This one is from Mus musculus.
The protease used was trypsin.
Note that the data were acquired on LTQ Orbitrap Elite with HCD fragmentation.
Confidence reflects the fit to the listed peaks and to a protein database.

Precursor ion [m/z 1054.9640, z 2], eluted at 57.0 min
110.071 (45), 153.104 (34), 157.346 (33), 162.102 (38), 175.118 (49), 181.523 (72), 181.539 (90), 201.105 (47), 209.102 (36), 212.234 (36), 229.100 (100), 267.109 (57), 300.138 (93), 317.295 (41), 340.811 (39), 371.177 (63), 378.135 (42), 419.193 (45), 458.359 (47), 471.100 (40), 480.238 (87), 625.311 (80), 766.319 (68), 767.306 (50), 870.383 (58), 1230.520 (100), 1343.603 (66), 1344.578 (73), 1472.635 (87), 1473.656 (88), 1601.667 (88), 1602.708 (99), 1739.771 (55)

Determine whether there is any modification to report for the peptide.
Yes, record carbamidomethylation on C9.

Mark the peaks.
229.100 → b2
1230.520 → y10
300.138 → b3
1472.635 → y12
625.311 → y5
766.319 → b7
1343.603 → y11
371.177 → b4
267.109 → int HE
175.118 → y1
201.105 → a2
110.071 → immonium H
209.102 → int AH

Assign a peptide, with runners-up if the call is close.
PMAAHEEIC(cam)TTNEGVMYR (confident, 99%)

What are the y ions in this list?
y1, y5, y10, y11 and y12.

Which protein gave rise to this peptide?
Fibronectin (Fn1, P11276), residues 462 to 479.